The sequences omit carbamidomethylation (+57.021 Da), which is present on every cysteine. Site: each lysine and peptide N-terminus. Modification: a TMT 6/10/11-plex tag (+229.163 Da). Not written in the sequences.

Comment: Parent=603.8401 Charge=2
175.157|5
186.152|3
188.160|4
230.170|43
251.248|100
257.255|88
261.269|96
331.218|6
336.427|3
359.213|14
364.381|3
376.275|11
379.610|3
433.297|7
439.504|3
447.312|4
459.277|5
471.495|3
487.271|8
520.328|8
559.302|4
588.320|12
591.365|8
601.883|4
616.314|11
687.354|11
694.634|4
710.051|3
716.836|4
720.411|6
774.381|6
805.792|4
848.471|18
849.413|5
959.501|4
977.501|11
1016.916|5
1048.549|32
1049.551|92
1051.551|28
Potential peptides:
- EQEASGK 0.99
Theoretical neutral mass: 1205.6658 Da; Intensity explained: 25%; Bonds covered: 6 of 6; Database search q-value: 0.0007; Observed mass: 1205.666 Da
Fragment ions:
mz,ion
376.28,y1
433.30,y2
520.33,y3
591.37,y4
720.41,y5
848.47,y6
359.21,b1
487.27,b2
616.31,b3
687.35,b4
774.38,b5
331.22,a1
459.28,a2
588.32,a3
230.17,tag ion

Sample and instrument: The sample was obtained from Mytilus galloprovincialis. Experimental condition: run type: fraction series; material: gills; mixed conditions: control, solvent control (acetone) and TDCPP 10 µg/L at 7 and 28 days; extract: high pH reversed-phase peptide fraction; fraction: fraction 1. For digestion, trypsin was used. The peptides were measured on LTQ Orbitrap Elite.